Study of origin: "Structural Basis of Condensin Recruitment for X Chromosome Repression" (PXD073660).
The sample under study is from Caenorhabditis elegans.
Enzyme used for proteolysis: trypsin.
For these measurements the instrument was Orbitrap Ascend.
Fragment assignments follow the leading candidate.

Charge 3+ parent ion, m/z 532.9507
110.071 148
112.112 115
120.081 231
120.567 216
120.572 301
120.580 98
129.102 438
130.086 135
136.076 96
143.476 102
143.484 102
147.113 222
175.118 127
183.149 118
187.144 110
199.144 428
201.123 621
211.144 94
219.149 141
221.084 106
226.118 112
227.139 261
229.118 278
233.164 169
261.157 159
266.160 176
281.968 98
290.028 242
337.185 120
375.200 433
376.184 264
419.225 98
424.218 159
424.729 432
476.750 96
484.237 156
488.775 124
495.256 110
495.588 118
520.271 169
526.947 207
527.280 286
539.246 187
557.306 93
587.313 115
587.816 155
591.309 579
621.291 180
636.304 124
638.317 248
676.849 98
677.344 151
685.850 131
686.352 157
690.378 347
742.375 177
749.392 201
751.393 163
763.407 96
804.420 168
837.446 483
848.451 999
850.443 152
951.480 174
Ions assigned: 110.071 imm H, 112.112 a1+, 129.102 y1-H2O+, 130.086 y1-NH3+, 136.076 imm Y, 147.113 y1+, 183.149 internal-PL-CO, 199.144 a2+, 211.144 internal-PL, 227.139 b2+, 261.157 y2+, 266.160 internal-HK, 337.185 b3-H2O+, 375.200 b6++, 424.218 y3+, 424.729 y7++, 484.237 b4+, 488.775 y8++, 526.947 precursor-H2O+++, 527.280 precursor-NH3+++, 539.246 y4+, 557.306 y9++, 587.313 b10++, 587.816 b10++ 13C, 621.291 b5+, 638.317 y5+, 676.849 y11-H2O++, 677.344 y11-NH3++, 685.850 y11++, 686.352 y11++ 13C, 749.392 b6+, 751.393 y6+, 848.451 y7+
Peptide candidates:
1. [+26.0157]-LSQEHKPLVDYNK | 75%
Measured neutral mass: 1595.830 Da